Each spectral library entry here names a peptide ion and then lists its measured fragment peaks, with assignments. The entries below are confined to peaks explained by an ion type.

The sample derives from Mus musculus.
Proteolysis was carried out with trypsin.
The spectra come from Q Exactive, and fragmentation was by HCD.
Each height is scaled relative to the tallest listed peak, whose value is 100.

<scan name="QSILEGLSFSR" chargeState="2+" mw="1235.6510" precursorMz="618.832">
<mz>86.10 101.07 102.05 120.08 175.12 188.10 198.09 201.12 216.10 311.17 329.18 496.25 609.83 666.35 795.40 908.48 1021.56</mz>
<y>100 20 10 12 9 6 21 6 11 14 9 8 14 40 30 27 14</y>
<annotation>"L/I immonium" "a1" "E immonium" "F immonium" "y1" "a2" "b2-18" "internal SI" "b2" "b3-18" "b3" "y4" "precursor-18^2" "y6" "y7" "y8" "y9"</annotation>
</scan>
How sure: 0.99

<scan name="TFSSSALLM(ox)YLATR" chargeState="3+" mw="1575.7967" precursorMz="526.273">
<mz>120.08 136.08 175.12 221.13 249.12 347.20 385.70 442.23 460.29 563.25 623.35 676.33 706.39 770.38 819.47 883.47</mz>
<y>28 23 20 100 10 37 8 8 24 11 77 11 34 22 25 9</y>
<annotation>"F immonium" "Y immonium" "y1" "a2" "b2" "y3" "y6^2" "y7^2" "y4" "b6-18" "y5" "b7-18" "y6-64" "y6" "y7-64" "y7"</annotation>
</scan>
How sure: 0.99

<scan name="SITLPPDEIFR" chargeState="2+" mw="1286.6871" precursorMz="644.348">
<mz>102.05 120.08 173.13 175.12 187.14 197.13 201.12 215.14 284.16 302.17 322.19 388.70 397.24 437.23 564.31 679.34 776.39 873.44 986.53 1087.57</mz>
<y>13 38 79 19 23 8 49 10 68 34 7 11 6 36 18 9 23 100 6 14</y>
<annotation>"E immonium" "F immonium" "a2" "y1" "internal IT-28" "internal IT-18" "b2" "internal IT" "b3-18" "b3" "y2" "y6^2" "b4-18" "y7^2" "y4" "y5" "y6" "y7" "y8" "y9"</annotation>
</scan>
How sure: 0.99

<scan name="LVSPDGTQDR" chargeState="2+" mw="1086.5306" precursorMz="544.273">
<mz>86.10 157.10 175.12 185.09 185.16 187.11 213.09 213.16 290.15 300.12 300.19 385.67 394.68 418.20 429.19 438.20 519.25 576.27 673.29 691.30 788.35 875.38 974.45</mz>
<y>84 20 29 17 100 7 8 51 4 7 12 13 61 5 8 14 4 60 4 45 49 68 7</y>
<annotation>"L/I immonium" "internal SP-28" "y1" "internal SP" "a2" "internal VS" "internal PD" "b2" "y2" "internal SPD" "b3" "y7-18^2" "y7^2" "y3" "y8-18^2" "y8^2" "y4" "y5" "y6-18" "y6" "y7" "y8" "y9"</annotation>
</scan>
How sure: 0.99